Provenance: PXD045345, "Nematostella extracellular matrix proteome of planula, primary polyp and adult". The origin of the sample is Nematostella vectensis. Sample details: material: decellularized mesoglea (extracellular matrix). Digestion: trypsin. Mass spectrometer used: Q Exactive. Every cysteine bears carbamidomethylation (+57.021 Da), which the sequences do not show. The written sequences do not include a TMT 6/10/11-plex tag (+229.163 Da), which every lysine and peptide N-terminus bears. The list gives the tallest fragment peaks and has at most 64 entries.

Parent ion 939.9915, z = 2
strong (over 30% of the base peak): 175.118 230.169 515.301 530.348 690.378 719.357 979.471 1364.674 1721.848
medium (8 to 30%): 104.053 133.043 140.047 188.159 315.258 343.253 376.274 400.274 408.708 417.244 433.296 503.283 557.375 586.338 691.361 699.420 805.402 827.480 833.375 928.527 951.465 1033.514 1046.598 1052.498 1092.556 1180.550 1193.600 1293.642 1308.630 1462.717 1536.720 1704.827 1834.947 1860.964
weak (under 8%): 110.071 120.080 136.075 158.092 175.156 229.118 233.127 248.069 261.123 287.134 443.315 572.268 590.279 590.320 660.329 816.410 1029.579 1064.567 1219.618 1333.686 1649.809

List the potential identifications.
#1 LGDALQTTW(kyn)NEIER (0.90)

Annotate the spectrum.
230.169 cleaved tag, 515.301 b3, 175.118 y1, 1364.674 y11, 343.253 b1, 586.338 b4, 1536.720 y13, 827.480 b6, 315.258 a1, 699.420 b5, 833.375 y6-NH3, 1052.498 y8, 417.244 y3, 928.527 b7, 1180.550 y9, 1293.642 y10, 400.274 b2, 158.092 y1-NH3, 1333.686 b10, 1029.579 b8, 287.134 y2-NH3, 660.329 y5

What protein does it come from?
Uncharacterized protein (NEMVEDRAFT_v1g204045, A7RYK3), residues 162 to 175.

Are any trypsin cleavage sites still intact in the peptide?
Zero missed sites.

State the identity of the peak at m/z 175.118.
m/z 175.118 corresponds to y1, i.e. the last residue (R), charge 1+.